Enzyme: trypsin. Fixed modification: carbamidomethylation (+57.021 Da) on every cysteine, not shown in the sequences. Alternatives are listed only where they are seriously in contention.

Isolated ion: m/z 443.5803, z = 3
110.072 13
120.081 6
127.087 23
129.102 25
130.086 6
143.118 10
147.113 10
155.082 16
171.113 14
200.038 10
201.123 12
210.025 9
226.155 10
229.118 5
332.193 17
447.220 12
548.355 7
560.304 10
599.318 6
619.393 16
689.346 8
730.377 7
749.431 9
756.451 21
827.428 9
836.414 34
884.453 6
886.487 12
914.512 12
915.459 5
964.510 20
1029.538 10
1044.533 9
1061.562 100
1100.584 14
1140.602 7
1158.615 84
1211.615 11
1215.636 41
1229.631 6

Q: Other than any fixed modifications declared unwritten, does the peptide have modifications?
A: No, nothing to report.

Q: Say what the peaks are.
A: 147.113: y1, 332.193: y3, 447.220: y4, 560.304: y5, 689.346: y6, 836.414: y7, 964.510: y8, 1061.562: y9, 1158.615: y10, 1215.636: y11, 171.113: b2, 129.102: y1-H2O, 130.086: y1-NH3, 1044.533: y9-NH3, 1140.602: y10-H2O, 599.318: y11-H2O++, 143.118: a2, 127.087: int. GP-CO, 155.082: int. GP, 201.123: int. LD-CO, 226.155: int. PK, 229.118: int. LD, 730.377: int. PKFELD, 120.081: imm(F)

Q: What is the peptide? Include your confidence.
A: LGPPKFELDGQK (confidence 0.99)

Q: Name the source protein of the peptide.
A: Adenylyl cyclase-associated protein (ACA1_296920, L8HMG4), residues 326 to 337.

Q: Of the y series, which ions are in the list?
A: y1, y3, y4, y5, y6, y7, y8, y9, y10 and y11.

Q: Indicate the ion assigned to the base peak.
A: The peak at m/z 1061.562 is the ion y9, which here means the last 9 residues (PKFELDGQK), charge 1+.

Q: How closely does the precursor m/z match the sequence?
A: By calculation the m/z is 443.5785, which means an error of +4.1 ppm.